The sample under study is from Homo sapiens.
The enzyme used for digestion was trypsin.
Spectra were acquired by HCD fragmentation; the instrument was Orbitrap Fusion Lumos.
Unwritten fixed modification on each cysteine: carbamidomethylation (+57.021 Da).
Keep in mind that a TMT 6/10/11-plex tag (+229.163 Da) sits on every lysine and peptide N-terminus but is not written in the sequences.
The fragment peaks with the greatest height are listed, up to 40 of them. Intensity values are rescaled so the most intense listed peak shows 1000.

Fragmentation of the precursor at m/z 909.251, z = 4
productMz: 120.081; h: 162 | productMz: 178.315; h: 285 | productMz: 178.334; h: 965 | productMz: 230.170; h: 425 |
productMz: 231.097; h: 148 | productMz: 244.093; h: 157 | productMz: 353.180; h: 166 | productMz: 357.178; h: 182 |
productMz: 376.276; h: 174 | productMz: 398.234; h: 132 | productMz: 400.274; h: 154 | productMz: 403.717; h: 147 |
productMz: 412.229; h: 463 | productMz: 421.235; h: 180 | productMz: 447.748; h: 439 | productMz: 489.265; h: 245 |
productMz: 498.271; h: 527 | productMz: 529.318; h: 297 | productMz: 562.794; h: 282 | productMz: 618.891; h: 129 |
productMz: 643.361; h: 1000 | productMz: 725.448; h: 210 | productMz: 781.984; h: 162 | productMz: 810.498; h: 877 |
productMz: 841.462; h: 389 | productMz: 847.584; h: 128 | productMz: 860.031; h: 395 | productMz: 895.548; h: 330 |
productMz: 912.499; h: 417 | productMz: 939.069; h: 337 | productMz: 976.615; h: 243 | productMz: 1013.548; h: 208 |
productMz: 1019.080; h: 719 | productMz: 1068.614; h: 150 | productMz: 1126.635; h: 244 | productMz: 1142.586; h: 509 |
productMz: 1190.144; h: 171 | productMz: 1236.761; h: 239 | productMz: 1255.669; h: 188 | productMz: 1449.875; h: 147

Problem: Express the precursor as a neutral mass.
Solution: First m/z − 1.00728, then × 4: 3632.975 Da.

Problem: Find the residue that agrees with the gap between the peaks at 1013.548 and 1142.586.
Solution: Measured gap 129.038 versus residue mass 129.043: a match to glutamate (E).

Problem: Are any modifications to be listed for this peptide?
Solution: None.

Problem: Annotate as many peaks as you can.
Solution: y1 +K at 376.276; y3 +KN at 847.584; y4 +E at 976.615; y6 +FL at 1236.761; y6(2+) at 618.891; y8 +NV at 1449.875; y8(2+) at 725.448; y9(2+) +L at 781.984; y10(2+) +G at 810.498; y11(2+) +V at 860.031; y12(2+) +A at 895.548; y13(2+) +S at 939.069; y14(2+) +C at 1019.080; y15(2+) +V at 1068.614; y17(2+) +QD at 1190.144; b2 +AV at 400.274; b3 +E at 529.318; b4 +N at 643.361; b6 +PT at 841.462; b7 +A at 912.499; b8 +T at 1013.548; b9 +E at 1142.586; b10 +I at 1255.669; internal-TE at 231.097; internal-EN at 244.093; internal-IQD at 357.178; imm. F at 120.081; whole tag at 230.170

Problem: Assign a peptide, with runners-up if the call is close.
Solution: AVENPTATEIQDVCSAVGLNVFLEKNK, 0.99